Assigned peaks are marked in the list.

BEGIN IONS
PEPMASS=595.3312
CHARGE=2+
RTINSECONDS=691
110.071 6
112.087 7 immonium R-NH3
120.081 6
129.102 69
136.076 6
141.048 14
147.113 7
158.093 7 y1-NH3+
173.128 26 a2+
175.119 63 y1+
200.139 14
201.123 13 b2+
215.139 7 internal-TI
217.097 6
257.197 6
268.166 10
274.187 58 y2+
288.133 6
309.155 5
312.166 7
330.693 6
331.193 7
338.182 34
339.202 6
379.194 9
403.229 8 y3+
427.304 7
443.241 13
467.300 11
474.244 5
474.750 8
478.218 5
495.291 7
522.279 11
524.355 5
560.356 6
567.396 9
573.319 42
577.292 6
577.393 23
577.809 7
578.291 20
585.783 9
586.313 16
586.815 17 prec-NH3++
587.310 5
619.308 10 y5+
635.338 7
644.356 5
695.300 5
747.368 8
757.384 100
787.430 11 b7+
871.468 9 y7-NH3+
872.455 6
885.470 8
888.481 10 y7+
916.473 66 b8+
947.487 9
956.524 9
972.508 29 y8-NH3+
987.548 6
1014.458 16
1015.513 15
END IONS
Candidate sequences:
  TVTIRSEEVR, probability 0.99
PTMs: none
Calculated monoisotopic mass: 1188.6463 Da
Precursor error: +1.3 ppm
Explained intensity: 35%
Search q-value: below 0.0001
Taxon: Akkermansia muciniphila
Neutral mass: 1188.648 Da

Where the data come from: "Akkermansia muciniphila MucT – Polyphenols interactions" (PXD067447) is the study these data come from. Sample: Akkermansia muciniphila ATCC BAA-835. Recorded for this sample: strain: MucT (ATCC BAA-835); material: cells; medium: basal medium; treatment: vehicle control; time: 21 h. The digest was prepared with trypsin. Fragmentation was carried out by HCD, with Orbitrap Exploris 480 as the instrument.